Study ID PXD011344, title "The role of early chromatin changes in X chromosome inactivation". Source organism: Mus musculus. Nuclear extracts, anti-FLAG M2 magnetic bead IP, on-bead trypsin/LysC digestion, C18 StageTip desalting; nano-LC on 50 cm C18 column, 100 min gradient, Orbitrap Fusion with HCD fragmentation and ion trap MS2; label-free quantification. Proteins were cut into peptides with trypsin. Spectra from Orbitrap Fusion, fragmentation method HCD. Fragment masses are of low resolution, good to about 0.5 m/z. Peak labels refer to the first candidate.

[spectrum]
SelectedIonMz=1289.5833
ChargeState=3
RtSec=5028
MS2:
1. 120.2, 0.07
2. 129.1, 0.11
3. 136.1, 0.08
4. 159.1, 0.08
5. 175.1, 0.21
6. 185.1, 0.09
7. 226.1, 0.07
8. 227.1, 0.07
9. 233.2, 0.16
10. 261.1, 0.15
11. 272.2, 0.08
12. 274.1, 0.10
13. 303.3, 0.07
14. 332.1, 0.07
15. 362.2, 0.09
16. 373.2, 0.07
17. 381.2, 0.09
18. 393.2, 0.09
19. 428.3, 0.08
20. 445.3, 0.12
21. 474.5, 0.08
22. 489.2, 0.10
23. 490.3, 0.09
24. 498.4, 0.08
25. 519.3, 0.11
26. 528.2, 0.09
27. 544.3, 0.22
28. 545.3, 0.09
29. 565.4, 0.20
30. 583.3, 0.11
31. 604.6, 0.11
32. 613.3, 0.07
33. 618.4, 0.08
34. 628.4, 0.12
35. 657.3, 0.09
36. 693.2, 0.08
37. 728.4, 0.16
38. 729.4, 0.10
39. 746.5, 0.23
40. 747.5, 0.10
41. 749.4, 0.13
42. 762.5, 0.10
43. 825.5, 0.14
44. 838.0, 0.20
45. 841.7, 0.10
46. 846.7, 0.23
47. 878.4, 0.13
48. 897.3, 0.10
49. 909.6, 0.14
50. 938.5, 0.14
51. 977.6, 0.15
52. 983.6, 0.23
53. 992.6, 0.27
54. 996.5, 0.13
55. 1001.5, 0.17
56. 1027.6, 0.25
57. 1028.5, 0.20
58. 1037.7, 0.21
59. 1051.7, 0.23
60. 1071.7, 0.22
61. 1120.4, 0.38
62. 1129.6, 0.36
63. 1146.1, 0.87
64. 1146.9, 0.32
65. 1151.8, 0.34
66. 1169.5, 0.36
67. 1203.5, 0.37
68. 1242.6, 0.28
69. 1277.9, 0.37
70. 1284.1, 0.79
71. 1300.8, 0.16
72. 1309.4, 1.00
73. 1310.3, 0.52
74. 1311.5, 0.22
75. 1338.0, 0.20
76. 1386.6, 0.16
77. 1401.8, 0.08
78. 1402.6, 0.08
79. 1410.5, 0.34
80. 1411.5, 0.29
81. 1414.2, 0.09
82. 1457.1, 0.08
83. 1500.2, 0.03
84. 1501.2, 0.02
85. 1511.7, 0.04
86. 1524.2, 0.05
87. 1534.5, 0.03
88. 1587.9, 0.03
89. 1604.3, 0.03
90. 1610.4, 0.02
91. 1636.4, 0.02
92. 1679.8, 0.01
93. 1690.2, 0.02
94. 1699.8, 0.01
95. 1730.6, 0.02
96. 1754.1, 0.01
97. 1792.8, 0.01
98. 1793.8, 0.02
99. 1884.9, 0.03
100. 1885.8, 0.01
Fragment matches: Imm-F at 120.2 | Imm-W at 159.1 | y1 at 175.1 | a2 at 233.2 | b2 at 261.1 | y2 at 303.3 | b3 at 362.2 | b4-H2O at 445.3 | y3 at 489.2 | y8++ at 565.4 | y4 at 618.4 | b6 at 693.2 | y5 at 749.4 | y13++ at 846.7 | y6 at 878.4 | y15++ at 977.6 | y7 at 992.6 | y8 at 1129.6 | y18++ at 1151.8 | y29+++ at 1169.5 | y9 at 1242.6 | y21++ at 1309.4 | y22++ at 1338.0 | y23++ at 1401.8 | y26++ at 1587.9
Rank 1: LFTTTEQDEQGSKVSDFFDQSSFLHNEMEWQR, 99%
PTMs: none
Bonds covered: 18 of 31
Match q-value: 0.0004
Taxon: Mus musculus
Observed mass: 3865.728 Da
Residues the ladder does not order: L1-F2, T4-E6, Q7-E9, S12-V14, S15-F17, F18-D19, Q20-F23